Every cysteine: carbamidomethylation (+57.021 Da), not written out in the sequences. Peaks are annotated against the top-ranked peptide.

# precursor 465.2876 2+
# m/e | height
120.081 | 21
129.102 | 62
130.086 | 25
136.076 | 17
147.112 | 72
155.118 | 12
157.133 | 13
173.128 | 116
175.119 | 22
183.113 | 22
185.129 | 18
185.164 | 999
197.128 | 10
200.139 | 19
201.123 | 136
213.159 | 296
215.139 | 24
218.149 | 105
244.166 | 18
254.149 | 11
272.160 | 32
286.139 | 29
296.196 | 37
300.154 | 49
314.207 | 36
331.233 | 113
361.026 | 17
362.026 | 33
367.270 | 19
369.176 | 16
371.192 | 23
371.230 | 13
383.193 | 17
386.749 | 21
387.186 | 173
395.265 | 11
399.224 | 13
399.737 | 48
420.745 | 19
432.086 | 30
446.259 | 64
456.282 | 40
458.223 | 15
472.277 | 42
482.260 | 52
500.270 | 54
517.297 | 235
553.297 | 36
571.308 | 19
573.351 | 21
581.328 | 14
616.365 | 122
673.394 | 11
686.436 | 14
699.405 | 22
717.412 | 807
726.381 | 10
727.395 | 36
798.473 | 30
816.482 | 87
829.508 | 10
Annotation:
y1	147.112
y2	218.149
y3	331.233
y4	446.259
y5	517.297
y6	616.365
y7	717.412
y8	816.482
b2	213.159
b3	314.207
y1-H2O	129.102
y1-NH3	130.086
y2-H2O	200.139
y2-NH3	201.123
y5-NH3	500.270
y7-H2O	699.405
y8-H2O	798.473
y8-H2O(2+)	399.737
b3-H2O	296.196
b4-H2O	395.265
b6-H2O	581.328
a2	185.164
p-H2O(2+)	456.282
internal IA-CO	157.133
internal IA	185.129
internal TVA-H2O	254.149
internal TVA	272.160
internal VAD	286.139
internal ADI	300.154
internal ADIA	371.192
internal VTVA	371.230
internal TVAD	387.186
internal VADI	399.224
Candidate: LVTVADIAK
Match confidence: firm
Monoisotopic mass: 928.5593 Da | Bonds covered: 8 of 8 | Protein: Phosphoglucomutase 1, chloroplastic (PGM1, A0A2R6W0K6) | Species: Marchantia polymorpha | Neutral mass: 928.561 Da | Order taken from the database: none

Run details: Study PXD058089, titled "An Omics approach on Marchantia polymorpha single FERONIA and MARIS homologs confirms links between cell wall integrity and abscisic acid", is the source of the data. Organism: Marchantia polymorpha. The sample: run type: fraction series; material: thallus with rhizoids; pooled conditions: Tak-1, Tak-2, Mpfer-1, Mpmri-1; extract: strong cation exchange fractionation; fraction: SCX fraction 6. Proteins were cut into peptides with trypsin. These are HCD spectra acquired on Q Exactive Plus.